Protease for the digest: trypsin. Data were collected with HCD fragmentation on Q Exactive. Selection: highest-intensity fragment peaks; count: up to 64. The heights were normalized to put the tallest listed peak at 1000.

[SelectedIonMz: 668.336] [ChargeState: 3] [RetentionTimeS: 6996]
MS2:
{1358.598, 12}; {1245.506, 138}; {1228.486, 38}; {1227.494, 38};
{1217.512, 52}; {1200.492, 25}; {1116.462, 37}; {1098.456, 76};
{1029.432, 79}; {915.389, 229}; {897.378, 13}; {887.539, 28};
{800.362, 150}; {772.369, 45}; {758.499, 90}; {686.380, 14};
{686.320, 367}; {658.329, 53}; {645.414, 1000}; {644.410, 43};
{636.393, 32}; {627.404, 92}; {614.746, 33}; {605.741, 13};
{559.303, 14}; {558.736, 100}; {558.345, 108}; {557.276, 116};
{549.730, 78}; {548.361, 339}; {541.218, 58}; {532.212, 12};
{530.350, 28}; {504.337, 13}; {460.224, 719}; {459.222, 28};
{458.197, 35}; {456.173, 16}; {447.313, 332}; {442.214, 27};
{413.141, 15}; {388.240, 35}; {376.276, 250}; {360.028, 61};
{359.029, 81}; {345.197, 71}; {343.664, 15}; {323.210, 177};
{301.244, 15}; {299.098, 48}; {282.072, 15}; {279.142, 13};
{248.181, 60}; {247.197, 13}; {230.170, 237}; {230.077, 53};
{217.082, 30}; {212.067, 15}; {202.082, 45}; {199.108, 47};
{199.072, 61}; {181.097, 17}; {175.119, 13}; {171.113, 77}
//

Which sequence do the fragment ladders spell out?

Since the precursor at m/z 668.336 has charge 3+, its neutral mass is 2001.986 Da.

The y-ion series, read from the C-terminus, with a start of 19.018 (water plus a proton):
y1 376.276: +357.258 = K(+229.16)
y2 447.313: +71.037 = A
y3 548.361: +101.048 = T
y4 645.414: +97.053 = P
y5 758.499: +113.085 = L/I
y6 887.539: +129.040 = E
Interval from the last y ion to the full peptide (MH+): 1115.45 = residues not identified by this step

In the b series, reading runs from the N-terminus and begins at a proton (1.007):
b1 345.197: +344.190 = D with the terminal +229.16
b2 460.224: +115.027 = D
b3 557.276: +97.052 = P
b4 686.320: +129.044 = E
b5 800.362: +114.042 = N
b6 915.389: +115.027 = D
b7 1029.432: +114.043 = N
b8 1116.462: +87.030 = S
b9 1245.506: +129.044 = E
b10 1358.598: +113.092 = L/I

Match: (+229.16)-DDPENDNSELPTAK(+229.16), calculated mass 2001.990 Da. The steps do not tell L from I, so the letters chosen there are not shown by the ladders.

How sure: 0.99
Identified fragments: internal PT-28 at 171.11, internal PT-18 at 181.10, internal SE-18 at 199.07, internal PT at 199.11, internal NS at 202.08, internal SE at 217.08, internal ND at 230.08, whole tag at 230.17, y4^2 at 323.21, b1 at 345.20, y1 at 376.28, b2-18 at 442.21, y2 at 447.31, internal DPEN at 456.17, b2 at 460.22, y3-18 at 530.35, y3 at 548.36, b3 at 557.28, y4-18 at 627.40, y4 at 645.41, a4 at 658.33, b4 at 686.32, y5 at 758.50, a5 at 772.37, b5 at 800.36, y6 at 887.54, b6-18 at 897.38, b6 at 915.39, b7 at 1029.43, b8-18 at 1098.46, b8 at 1116.46, a9 at 1217.51, b9-18 at 1227.49, b9-17 at 1228.49, b9 at 1245.51, b10 at 1358.60